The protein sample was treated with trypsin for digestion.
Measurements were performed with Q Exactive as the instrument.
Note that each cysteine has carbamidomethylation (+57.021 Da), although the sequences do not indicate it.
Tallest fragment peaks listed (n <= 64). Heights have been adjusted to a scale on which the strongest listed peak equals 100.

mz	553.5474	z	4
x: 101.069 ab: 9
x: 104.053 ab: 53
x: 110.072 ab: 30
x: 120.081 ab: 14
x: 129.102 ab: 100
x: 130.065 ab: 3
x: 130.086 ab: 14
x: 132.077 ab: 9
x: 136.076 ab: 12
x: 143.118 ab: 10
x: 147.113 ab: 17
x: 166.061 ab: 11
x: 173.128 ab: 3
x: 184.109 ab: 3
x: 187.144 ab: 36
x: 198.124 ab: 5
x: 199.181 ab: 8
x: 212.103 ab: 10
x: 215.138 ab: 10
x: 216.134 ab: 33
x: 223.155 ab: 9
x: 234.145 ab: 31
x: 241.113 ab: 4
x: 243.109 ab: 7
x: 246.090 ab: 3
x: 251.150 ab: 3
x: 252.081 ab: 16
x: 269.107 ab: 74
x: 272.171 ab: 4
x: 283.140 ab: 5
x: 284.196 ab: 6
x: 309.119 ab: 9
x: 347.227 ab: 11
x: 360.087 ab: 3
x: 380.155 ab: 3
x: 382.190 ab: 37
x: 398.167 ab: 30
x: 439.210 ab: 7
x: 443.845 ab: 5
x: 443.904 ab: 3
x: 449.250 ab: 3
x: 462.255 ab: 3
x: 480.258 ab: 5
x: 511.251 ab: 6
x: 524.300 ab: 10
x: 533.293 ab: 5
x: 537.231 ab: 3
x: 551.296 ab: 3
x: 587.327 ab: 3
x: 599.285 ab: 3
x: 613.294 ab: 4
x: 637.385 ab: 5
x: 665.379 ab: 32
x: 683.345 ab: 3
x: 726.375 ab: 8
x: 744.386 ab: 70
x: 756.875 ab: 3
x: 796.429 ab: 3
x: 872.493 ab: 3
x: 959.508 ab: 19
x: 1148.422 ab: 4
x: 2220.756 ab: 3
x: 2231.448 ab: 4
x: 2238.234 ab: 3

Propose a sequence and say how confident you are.
MHILGIMNQTISKPNADISK
Estimated probability: 0.99
Runners-up: none in contention

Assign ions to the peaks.
129.102 y1-H2O; 269.107 b2; 744.386 y7; 104.053 imm M; 382.190 b3; 187.144 int TI-CO; 216.134 y2-H2O; 665.379 b6; 234.145 y2; 110.072 imm H; 398.167 int PNAD; 959.508 y9; 147.113 y1; 130.086 y1-NH3; 347.227 y3; 215.138 int TI; 212.103 int PN; 101.069 imm Q; 223.155 int HI-CO; 726.375 y7-H2O; 243.109 int NQ; 511.251 b9-NH3++; 284.196 int ILG; 637.385 a6; 480.258 y9++; 283.140 int PNA; 533.293 y5; 241.113 a2; 796.429 b7; 251.150 int HI; 462.255 y4; 872.493 y8; 246.090 int MN; 184.109 int PN-CO; 587.327 y11++

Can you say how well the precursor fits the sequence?
By calculation the m/z is 553.5461, which means an error of +2.4 ppm.

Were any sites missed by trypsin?
Missed sites: 0.

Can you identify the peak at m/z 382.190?
The peak at m/z 382.190 is the ion b3, which here means the first 3 residues (MHI), charge 1+.

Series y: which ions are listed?
y1, y2, y3, y4, y5, y7, y8, y9 and y11.